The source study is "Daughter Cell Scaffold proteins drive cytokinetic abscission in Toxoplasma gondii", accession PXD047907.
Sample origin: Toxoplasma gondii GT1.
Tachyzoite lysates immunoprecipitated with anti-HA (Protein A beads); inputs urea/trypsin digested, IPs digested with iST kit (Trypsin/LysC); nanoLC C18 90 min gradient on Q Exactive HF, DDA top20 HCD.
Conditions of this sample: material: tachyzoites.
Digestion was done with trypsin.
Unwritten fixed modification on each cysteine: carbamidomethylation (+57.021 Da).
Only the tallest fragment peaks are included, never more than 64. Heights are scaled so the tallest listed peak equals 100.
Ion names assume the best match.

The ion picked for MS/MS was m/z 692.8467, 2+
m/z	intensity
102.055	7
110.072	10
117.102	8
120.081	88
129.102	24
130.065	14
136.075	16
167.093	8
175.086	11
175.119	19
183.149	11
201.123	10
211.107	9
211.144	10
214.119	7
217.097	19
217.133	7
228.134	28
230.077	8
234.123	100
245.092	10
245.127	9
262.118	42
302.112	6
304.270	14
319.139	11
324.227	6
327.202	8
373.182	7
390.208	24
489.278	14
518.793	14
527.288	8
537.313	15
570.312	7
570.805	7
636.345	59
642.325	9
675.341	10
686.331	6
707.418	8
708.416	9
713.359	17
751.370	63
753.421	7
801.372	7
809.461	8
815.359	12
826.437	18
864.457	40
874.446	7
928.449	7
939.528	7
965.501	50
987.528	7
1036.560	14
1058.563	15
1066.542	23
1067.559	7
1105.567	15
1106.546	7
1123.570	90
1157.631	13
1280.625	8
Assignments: y1 175.119; y3 390.208; y4 489.278; y5 636.345; y6 751.370; y7 864.457; y8 965.501; y9 1066.542; y10 1123.570; b2 262.118; b3 319.139; y3-NH3 373.182; y10-H2O 1105.567; y10-NH3 1106.546; b2-NH3 245.092; b3-NH3 302.112; a2 234.123; int VT 201.123; immonium F 120.081
Sequences that fit:
#1 NFGTTLDFVTNR (prob. 0.99)
Mods: none
Molecular formula: C61H93N17O20
Calculated monoisotopic mass: 1383.6783 Da
Precursor mass error: +0.4 ppm
Explained intensity: 58%
Bonds covered: 9 of 11
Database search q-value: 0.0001
Source protein: Eukaryotic peptide chain release factor subunit 1 (TGGT1_304710, S7UUD7)
Protein positions: 765-776
Precursor neutral mass: 1383.679 Da
Residues the ladder does not order: N1-F2, T10-N11